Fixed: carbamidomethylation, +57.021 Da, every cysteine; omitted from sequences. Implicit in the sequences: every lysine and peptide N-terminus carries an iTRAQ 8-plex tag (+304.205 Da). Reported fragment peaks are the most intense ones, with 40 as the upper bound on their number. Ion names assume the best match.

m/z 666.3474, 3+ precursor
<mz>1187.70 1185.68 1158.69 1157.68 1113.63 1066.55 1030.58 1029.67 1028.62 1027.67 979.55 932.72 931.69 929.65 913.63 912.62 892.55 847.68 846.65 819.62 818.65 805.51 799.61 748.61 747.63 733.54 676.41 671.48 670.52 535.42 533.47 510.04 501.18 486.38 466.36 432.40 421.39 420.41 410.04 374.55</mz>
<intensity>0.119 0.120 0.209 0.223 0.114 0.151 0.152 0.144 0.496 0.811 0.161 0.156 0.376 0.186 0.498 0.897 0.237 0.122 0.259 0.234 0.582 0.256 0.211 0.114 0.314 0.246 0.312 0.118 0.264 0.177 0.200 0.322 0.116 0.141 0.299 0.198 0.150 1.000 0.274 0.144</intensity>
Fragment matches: b4^2 374.55, b5^2 410.04, y4 432.40, b7^2 510.04, b2 535.42, y6 676.41, b4 747.63, b4 isotope 748.61, y7 805.51, b5 818.65, b5 isotope 819.62, b14-H2O^2 846.65, y8 892.55, b6 931.69, b6 isotope 932.72, y9 979.55, y10 1066.55
Rank 1: TELVAISSSEDEGSLR
Match confidence: near certain
PTMs: only the fixed ones
Calculated monoisotopic mass: 1996.0267 Da
Explained intensity: 38%
Bonds covered: 9 of 15
Source protein: Microtubule-actin cross-linking factor 1 (Macf1, D3ZHV2)
Location: 572-587
Neutral mass: 1996.020 Da

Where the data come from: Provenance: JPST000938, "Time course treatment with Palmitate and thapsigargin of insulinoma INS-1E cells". Sampled organism(s): Rattus rattus. Conditions of this sample: material: INS-1E insulinoma cells; strain: INS-1E. Protease: trypsin. Tandem mass spectra were obtained on LTQ Orbitrap Velos by means of CID fragmentation. Fragments were measured at unit resolution, so match them within 0.5 m/z.